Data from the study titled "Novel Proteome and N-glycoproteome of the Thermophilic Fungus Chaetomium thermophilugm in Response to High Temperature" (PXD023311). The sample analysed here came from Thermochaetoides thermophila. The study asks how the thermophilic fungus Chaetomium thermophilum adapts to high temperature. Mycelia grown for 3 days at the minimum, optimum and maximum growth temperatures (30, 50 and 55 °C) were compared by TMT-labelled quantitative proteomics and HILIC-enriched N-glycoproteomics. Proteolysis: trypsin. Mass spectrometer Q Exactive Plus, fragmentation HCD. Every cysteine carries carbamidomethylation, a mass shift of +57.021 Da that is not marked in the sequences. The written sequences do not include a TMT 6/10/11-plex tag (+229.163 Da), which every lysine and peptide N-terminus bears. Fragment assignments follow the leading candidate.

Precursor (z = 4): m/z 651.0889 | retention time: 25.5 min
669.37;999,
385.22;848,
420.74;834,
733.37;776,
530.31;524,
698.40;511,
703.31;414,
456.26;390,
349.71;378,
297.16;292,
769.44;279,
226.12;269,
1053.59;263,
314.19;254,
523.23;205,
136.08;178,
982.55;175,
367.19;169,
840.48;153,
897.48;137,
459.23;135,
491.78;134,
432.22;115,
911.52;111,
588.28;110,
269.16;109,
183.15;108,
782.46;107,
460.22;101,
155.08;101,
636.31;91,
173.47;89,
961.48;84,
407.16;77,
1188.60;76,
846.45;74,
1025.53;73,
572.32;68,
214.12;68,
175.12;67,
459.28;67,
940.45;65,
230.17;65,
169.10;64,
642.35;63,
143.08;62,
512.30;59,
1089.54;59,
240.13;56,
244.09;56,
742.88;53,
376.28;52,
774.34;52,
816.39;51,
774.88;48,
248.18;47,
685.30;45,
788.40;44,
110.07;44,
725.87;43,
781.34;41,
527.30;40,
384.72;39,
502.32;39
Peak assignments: 136.08 [immonium Y] | 175.12 [y1] | 214.12 [int AAA] | 226.12 [int APG] | 230.17 [intact tag] | 240.13 [int APA] | 297.16 [int AAPG] | 367.19 [y6²⁺] | 407.16 [int YQD] | 459.23 [y4-CH4SO] | 459.28 [b3] | 460.22 [int PGAAY] | 502.32 [a4] | 512.30 [b4-H2O] | 523.23 [y4] | 530.31 [b4] | 572.32 [y5-CH4SO] | 588.28 [int PGAAYQ] | 636.31 [y5] | 669.37 [y6-CH4SO] | 698.40 [b6] | 733.37 [y6] | 742.88 [y14-CH4SO²⁺] | 769.44 [b7] | 774.88 [y14²⁺] | 782.46 [y7-CH4SO] | 840.48 [b8] | 846.45 [y7] | 897.48 [y8-CH4SO] | 911.52 [b9] | 961.48 [y8] | 982.55 [b10] | 1053.59 [b11] | 1089.54 [y9] | 1188.60 [y10-CH4SO]
Candidate: AASAPAAAAAAPGAAYQDIPISNM(ox)R 0.99
Calculated monoisotopic mass: 2600.3220 Da
Mass error: +1.7 ppm
Bonds covered: 15 of 24
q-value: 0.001
Species: Chaetomium thermophilum
Precursor neutral mass: 2600.326 Da